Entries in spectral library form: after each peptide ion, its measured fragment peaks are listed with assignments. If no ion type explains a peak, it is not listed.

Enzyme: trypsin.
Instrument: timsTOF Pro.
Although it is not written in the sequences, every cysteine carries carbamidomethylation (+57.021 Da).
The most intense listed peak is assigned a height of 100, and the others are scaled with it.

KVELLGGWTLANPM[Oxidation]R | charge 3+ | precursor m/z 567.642
355.211 | 49.27 (y3-64)
402.175 | 9.24 (y3-17)
419.203 | 8.33 (y3)
470.299 | 14.14 (b4)
533.250 | 43.65 (y4)
540.284 | 100.00 (y5-64)
540.323 | 10.51 (b10-18^2)
604.291 | 34.42 (y5)
640.398 | 14.86 (b6)
697.420 | 13.95 (b7)
754.421 | 42.58 (y7-64)
883.501 | 27.54 (b8)
984.550 | 26.10 (b9)
Posterior probability: 0.99

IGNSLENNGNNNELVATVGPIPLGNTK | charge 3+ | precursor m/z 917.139
357.172 | 3.65 (internal LEN)
419.222 | 9.21 (y4)
420.249 | 5.10 (y8^2)
485.270 | 5.75 (b5)
586.316 | 2.78 (a6)
612.332 | 3.23 (y6-17)
614.312 | 10.35 (b6)
629.359 | 74.51 (y6)
728.351 | 9.63 (b7)
822.472 | 3.77 (y8-17)
839.494 | 70.02 (y8)
842.398 | 4.80 (b8)
896.515 | 89.21 (y9)
995.582 | 12.03 (y10)
1096.630 | 11.04 (y11)
1127.494 | 5.10 (b11)
1167.667 | 17.02 (y12)
1353.566 | 31.47 (b13-17)
1370.590 | 100.00 (b13)
1466.654 | 12.76 (b14-17)
1483.675 | 45.07 (b14)
1564.714 | 8.68 (b15-18)
1582.740 | 22.00 (b15)
1635.750 | 9.14 (b16-18)
1736.815 | 21.31 (b17-18)
Posterior probability: 0.99

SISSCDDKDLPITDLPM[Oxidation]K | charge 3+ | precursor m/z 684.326
391.201 | 63.48 (y3)
427.216 | 27.32 (internal PITD)
440.285 | 17.13 (y4-64)
457.243 | 10.20 (y8-17^2)
504.283 | 49.24 (y4)
540.300 | 20.28 (internal PITDL)
619.311 | 19.78 (y5)
650.248 | 14.23 (b6)
656.359 | 28.47 (y6-64)
701.363 | 10.08 (y12^2)
720.358 | 100.00 (y6)
833.439 | 68.41 (y7)
875.359 | 9.57 (b8-18)
882.413 | 7.93 (y15^2)
882.915 | 11.33 (y15^2+i)
930.508 | 40.55 (y8)
1008.385 | 36.16 (b9)
1043.585 | 8.31 (y9)
1121.471 | 45.73 (b10)
1850.856 | 38.04 (y16)
Posterior probability: 0.99

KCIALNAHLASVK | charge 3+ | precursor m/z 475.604
246.127 | 59.81 (internal CI-28)
272.105 | 11.66 (b2-17)
272.162 | 11.47 (internal LAS)
274.121 | 22.85 (internal CI)
322.188 | 21.36 (internal AHL)
333.213 | 19.21 (y3)
345.156 | 31.15 (internal CIA)
402.217 | 26.39 (b3)
404.249 | 29.96 (y4)
436.230 | 54.20 (internal LNAH)
446.225 | 23.32 (b8-17^2)
456.232 | 13.34 (b4-17)
473.249 | 36.57 (b4)
517.332 | 88.82 (y5)
558.342 | 12.22 (a5)
569.310 | 21.92 (b5-17)
581.312 | 17.82 (b11-18^2)
586.332 | 28.08 (b5)
654.388 | 62.11 (y6)
683.347 | 11.47 (b6-17)
700.383 | 36.47 (b6)
725.427 | 22.29 (y7)
754.400 | 29.66 (b7-17)
771.412 | 100.00 (b7)
821.449 | 26.59 (y8-18)
839.469 | 35.91 (y8)
891.445 | 24.07 (b8-17)
908.477 | 45.04 (b8)
952.558 | 15.21 (y9)
1021.553 | 29.47 (b9)
1023.591 | 39.28 (y10)
1278.707 | 14.45 (b12)
Posterior probability: 0.99